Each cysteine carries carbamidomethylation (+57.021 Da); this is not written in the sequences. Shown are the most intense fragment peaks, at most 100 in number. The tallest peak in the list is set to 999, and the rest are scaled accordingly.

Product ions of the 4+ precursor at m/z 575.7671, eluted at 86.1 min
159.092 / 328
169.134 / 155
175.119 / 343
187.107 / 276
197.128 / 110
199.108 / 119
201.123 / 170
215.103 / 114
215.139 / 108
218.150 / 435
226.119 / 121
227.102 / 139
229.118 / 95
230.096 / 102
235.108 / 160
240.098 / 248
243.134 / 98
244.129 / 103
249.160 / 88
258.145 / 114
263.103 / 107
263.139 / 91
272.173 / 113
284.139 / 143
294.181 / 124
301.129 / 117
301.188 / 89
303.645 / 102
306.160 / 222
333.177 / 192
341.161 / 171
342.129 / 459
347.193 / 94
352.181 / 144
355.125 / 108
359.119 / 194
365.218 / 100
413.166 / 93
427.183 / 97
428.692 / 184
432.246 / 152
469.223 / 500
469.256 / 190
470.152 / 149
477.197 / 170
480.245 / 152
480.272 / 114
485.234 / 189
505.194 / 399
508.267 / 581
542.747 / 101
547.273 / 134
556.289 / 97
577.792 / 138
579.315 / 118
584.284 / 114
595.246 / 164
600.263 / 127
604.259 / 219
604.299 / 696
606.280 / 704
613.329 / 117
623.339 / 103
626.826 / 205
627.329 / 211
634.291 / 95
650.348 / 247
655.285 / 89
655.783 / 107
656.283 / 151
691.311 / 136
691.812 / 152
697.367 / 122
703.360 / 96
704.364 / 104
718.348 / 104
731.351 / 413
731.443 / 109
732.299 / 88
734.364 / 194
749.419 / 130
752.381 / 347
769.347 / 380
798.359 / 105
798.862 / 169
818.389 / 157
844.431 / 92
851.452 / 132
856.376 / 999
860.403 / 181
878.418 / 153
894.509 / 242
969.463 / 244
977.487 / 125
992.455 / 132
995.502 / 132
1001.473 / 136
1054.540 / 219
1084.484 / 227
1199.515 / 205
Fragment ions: 175.119 [y1 +R] | 306.160 [y2 +M] | 469.223 [y3 +Y] | 606.280 [y4 +H] | 303.645 [y4++] | 769.347 [y5 +Y] | 856.376 [y6 +S] | 428.692 [y6++] | 969.463 [y7 +I] | 485.234 [y7++] | 1084.484 [y8 +D] | 542.747 [y8++] | 1199.515 [y9 +D] | 600.263 [y9++] | 263.103 [b2 +FD] | 731.351 [b6] | 844.431 [b7 +L] | 655.285 [y10-H2O++] | 655.783 [y10-NH3++] | 235.108 [a2] | 703.360 [a6] | 341.161 [internal GPW] | 359.119 [internal QDD] | 469.256 [internal KGPW] | 159.092 [W immonium] | 656.283 [y10-NH3++ isotope]
Candidate peptides:
  FDKGPWLEQDDISYHYMR, probability 99%
PTMs: none
Elemental formula: C105H146N26O31S
Theoretical neutral mass: 2299.0368 Da
Precursor mass error: +1.1 ppm
Bond coverage: 12 of 17
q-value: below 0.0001
Source protein: NADH dehydrogenase [ubiquinone] 1 alpha subcomplex subunit 10, mitochondrial (ndufa10, A0A8P4GQC3)
Position in protein: 278-295
Measured neutral mass: 2299.039 Da
Order taken from the database: F1-D2, K3-W6, E8-Q9

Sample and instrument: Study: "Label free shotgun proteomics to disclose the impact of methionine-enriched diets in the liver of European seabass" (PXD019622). Derived from Dicentrarchus labrax. Peptides were generated by digestion with trypsin. Analysis was carried out on Q Exactive.